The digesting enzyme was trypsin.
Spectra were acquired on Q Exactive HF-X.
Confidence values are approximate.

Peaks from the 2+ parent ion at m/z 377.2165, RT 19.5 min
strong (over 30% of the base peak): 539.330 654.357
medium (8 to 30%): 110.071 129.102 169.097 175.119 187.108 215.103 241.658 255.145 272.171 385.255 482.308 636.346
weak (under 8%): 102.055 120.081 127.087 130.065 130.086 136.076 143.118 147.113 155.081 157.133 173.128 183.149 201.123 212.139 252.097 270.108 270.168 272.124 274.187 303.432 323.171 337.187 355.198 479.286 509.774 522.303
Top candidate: VDGPLPR, 0.99
Formula: C33H56N10O10 | Calculated mass: 752.4181 Da | Precursor mass error: +0.5 ppm | Explained intensity: 75% | Bonds covered: 6 of 6 | Precursor neutral mass: 752.418 Da
Identified fragments: int GP-CO at 127.087; int GP at 155.081; y1 at 175.119; a2 at 187.108; b2 at 215.103; y4++ at 241.658; y2-NH3 at 255.145; int DGP at 270.108; y5++ at 270.168; b3 at 272.124; y2 at 272.171; y3 at 385.255; y4 at 482.308; y5-NH3 at 522.303; y5 at 539.330; y6-H2O at 636.346; y6 at 654.357